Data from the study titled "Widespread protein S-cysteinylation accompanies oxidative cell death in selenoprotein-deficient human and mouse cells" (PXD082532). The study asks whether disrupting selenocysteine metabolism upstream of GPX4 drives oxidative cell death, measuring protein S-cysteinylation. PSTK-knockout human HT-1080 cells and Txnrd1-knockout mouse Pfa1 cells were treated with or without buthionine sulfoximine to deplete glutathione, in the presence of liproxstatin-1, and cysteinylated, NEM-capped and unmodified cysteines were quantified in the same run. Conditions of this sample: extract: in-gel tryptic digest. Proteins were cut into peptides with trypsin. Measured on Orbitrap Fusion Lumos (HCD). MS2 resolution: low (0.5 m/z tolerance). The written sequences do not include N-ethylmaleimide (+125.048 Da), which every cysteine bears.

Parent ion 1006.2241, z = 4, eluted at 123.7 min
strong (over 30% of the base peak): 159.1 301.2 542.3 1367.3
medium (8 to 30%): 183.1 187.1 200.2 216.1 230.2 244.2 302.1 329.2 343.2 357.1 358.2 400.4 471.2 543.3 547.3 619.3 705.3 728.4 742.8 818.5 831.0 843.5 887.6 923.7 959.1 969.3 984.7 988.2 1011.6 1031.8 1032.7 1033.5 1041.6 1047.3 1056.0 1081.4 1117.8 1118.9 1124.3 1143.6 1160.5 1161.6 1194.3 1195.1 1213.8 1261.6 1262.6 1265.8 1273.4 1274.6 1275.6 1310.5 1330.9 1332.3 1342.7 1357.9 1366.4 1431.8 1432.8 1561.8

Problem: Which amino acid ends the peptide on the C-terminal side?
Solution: K, that is, lysine.

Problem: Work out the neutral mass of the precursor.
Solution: Taking the proton mass 1.00728 off the m/z and then multiplying by 4 gives 4020.867 Da.

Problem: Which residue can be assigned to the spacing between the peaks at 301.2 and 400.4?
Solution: The residue mass of valine (V) is 99.1, which matches the gap of 99.2.

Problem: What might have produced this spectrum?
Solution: (ac)-AGWNAYIDNLMADGTCQDAAIVGYKDSPSVWAAVPGK [99%]

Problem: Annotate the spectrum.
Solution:
- 301.2: y3+
- 542.3: b5+ or y6+
- 159.1: immonium W
- 329.2: a3+
- 1366.4: y26++
- 357.1: b3+
- 1194.3: y22++
- 471.2: b4+
- 705.3: b6+
- 400.4: y4+
- 1160.5: b10+
- 1143.6: b10-NH3+
- 1274.6: b11-NH3+
- 818.5: b7+
- 1011.6: y10+
- 1330.9: y25++
- 1431.8: y27++
- 887.6: y17++ or y25+++
- 728.4: y7+
- 187.1: y2-NH3+
- 831.0: y16++
- 1332.3: b24-H2O++
- 1561.8: y15+

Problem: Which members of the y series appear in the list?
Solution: y3, y4, y7, y10, y15, y16, y22, y25, y26 and y27.

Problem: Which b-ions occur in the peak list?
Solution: b3, b4, b6, b7 and b10.

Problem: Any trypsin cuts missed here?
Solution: Yes: after K25 (1 in all).

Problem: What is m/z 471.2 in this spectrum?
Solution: m/z 471.2 corresponds to b4+, i.e. the first 4 residues (AGWN), charge 1+.